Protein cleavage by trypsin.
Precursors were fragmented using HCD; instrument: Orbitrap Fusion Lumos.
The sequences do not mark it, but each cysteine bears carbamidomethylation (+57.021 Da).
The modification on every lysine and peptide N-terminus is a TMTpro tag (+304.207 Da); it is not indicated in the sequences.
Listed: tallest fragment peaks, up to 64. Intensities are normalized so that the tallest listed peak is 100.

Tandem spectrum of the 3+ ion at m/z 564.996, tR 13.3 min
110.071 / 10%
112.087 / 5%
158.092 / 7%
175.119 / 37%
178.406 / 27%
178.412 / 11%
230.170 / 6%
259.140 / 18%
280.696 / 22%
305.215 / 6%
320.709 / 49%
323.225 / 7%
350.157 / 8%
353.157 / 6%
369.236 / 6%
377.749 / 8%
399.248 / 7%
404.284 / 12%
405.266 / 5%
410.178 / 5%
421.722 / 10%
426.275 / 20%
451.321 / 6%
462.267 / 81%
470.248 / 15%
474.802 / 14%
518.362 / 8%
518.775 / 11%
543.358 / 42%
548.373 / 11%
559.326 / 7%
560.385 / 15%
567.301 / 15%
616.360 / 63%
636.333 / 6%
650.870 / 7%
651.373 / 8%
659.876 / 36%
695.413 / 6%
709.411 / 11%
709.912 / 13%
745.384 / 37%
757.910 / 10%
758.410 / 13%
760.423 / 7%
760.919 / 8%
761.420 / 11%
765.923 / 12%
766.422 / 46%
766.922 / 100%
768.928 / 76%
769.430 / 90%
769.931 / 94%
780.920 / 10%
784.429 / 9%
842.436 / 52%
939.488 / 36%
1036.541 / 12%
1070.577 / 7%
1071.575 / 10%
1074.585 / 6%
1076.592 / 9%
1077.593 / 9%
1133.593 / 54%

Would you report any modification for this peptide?
Nope.

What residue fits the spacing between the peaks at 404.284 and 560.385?
The gap comes to 156.101. The residue that fits is arginine (R), residue mass 156.101.

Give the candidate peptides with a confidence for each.
VRPPPPPADSVTR - very high, 99%

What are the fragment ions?
| m/z | ion |
|---|---|
| 112.087 | R-NH3 immonium |
| 158.092 | y1-NH3 |
| 175.119 | y1 |
| 259.140 | y2-NH3 |
| 280.696 | b2(2+) |
| 305.215 | whole tag |
| 320.709 | b3-NH3(2+) |
| 369.236 | b4-NH3(2+) |
| 377.749 | b4(2+) |
| 404.284 | b1 |
| 421.722 | y8(2+) |
| 426.275 | b5(2+) |
| 462.267 | y4 |
| 470.248 | y9(2+) |
| 474.802 | b6(2+) |
| 518.775 | y10(2+) |
| 543.358 | b2-NH3 |
| 559.326 | parent-NH3(3+) |
| 560.385 | b2 |
| 567.301 | y11(2+) |
| 616.360 | b9(2+) |
| 650.870 | b10-H2O(2+) |
| 651.373 | b10-H2O(2+) M+1 |
| 659.876 | b10(2+) |
| 709.411 | b11(2+) |
| 709.912 | b11(2+) M+1 |
| 745.384 | y7 |
| 842.436 | y8 |
| 939.488 | y9 |
| 1036.541 | y10 |
| 1133.593 | y11 |

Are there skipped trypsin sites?
Zero.

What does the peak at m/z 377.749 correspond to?
It is b4(2+) at m/z 377.749: the first 4 residues (VRPP), charge 2+.